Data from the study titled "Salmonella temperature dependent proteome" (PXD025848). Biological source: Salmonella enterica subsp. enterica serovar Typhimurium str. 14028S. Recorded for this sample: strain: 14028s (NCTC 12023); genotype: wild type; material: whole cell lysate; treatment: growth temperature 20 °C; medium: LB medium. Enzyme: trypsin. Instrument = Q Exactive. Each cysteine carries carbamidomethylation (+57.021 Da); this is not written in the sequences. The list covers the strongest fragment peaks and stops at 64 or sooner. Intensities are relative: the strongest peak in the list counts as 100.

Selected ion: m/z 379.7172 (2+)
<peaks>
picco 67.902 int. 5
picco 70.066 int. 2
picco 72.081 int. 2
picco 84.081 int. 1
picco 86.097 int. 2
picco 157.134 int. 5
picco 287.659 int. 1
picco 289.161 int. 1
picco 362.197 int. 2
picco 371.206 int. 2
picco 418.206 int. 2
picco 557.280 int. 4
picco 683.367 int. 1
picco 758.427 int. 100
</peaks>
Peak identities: y(3) +GGR (289.16); y(4) +E (418.21); y(5)(2+) +R (287.66); y(5)-NH3 (557.28); a(2) (157.13); precursor-NH3(2+) (371.21); precursor (758.43); imm. L/I (86.10)
Candidate: AIREGGR, probability 90%
PTMs: none; Formula: C30H55N13O10; Precursor mass error: +0.5 ppm; Matched intensity: 90%; Bond coverage: 3 of 6; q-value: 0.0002